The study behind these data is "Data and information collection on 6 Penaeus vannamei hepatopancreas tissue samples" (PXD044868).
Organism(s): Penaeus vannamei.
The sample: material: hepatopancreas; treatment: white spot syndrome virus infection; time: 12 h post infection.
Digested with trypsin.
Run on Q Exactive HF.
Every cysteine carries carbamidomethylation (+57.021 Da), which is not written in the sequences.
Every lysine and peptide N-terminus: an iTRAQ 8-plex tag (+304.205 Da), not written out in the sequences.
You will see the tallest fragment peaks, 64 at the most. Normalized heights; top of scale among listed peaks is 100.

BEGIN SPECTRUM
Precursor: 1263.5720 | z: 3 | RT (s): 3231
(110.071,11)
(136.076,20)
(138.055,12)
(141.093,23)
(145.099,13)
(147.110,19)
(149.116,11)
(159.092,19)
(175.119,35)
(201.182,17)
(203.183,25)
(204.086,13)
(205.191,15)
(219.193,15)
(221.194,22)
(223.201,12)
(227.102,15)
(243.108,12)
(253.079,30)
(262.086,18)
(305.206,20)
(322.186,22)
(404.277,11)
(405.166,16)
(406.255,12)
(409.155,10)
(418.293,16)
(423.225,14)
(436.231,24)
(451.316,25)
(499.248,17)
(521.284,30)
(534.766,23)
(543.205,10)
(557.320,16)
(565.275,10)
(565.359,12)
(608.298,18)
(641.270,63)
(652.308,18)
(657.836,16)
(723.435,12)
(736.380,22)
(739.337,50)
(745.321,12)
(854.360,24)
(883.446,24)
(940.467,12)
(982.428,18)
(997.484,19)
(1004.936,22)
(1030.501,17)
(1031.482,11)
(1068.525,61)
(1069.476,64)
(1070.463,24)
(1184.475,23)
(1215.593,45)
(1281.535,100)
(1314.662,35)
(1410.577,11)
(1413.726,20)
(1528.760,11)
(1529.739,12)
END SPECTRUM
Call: TDTNFGGAFVVDSIM[Oxidation]NFNQEPN[Deamidated]SQDSSENFR
Confidence: likely
Not ruled out: TDTNFGGAFVVDSIM[Oxidation]NFNQEPNSQ[Deamidated]DSSENFR [unlikely]
Too few site-determining ions to place the modification firmly.
Protein: Peptidase M28 domain-containing protein (C7M84_012066, A0A423SZU1)
Residues: 192-222
Species: Penaeus vannamei
Observed mass: 3787.694 Da
Annotation, taking the likeliest candidate: y1 = 175.119; int EP = 227.102; int NQ = 243.108; int M[Oxidation]N = 262.086; y2 = 322.186; b1 = 406.255; int M[Oxidation]NF = 409.155; y3 = 436.231; b2 = 521.284; int PN[Deamidated]SQD = 543.205; y4 = 565.275; y11++ = 641.270; y5 = 652.308; b4 = 736.380; y6 = 739.337; y7 = 854.360; b5 = 883.446; b6 = 940.467; y8 = 982.428; b7 = 997.484; b8 = 1068.525; y10 = 1184.475; b9 = 1215.593; y11 = 1281.535; b10 = 1314.662; y12 = 1410.577; b11 = 1413.726; b12 = 1528.760